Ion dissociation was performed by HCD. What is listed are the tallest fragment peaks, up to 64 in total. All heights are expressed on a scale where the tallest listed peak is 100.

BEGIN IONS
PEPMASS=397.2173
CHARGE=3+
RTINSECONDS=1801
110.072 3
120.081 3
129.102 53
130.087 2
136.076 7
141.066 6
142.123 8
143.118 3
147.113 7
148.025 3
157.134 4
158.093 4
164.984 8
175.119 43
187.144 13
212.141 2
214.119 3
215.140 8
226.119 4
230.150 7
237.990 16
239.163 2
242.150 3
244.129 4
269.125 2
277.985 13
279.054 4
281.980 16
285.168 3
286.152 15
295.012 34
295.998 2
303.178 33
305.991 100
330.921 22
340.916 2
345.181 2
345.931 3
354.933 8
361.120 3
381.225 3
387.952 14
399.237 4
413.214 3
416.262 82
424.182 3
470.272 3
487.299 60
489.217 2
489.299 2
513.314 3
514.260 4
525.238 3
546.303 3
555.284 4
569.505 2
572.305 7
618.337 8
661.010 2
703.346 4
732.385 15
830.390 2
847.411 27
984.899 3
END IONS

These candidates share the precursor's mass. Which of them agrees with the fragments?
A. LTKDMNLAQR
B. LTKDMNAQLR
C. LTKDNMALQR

C (LTKDNMALQR). Looking at matched b and y ions, we get 7 for A, 7 for B and 10 for C.

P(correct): 0.99
Assigned peaks: 175.119 y1+, 303.178 y2+, 416.262 y3+, 487.299 y4+, 618.337 y5+, 732.385 y6+, 847.411 y7+, 215.140 b2+, 572.305 b5+, 703.346 b6+, 158.093 y1-NH3+, 285.168 y2-H2O+, 286.152 y2-NH3+, 399.237 y3-NH3+, 470.272 y4-NH3+, 830.390 y7-NH3+, 555.284 b5-NH3+, 187.144 a2+, 212.141 int. TK-H2O, 230.150 int. TK, 242.150 int. LQ, 244.129 int. KD, 345.181 int. TKD, 361.120 int. DNM, 489.217 int. KDNM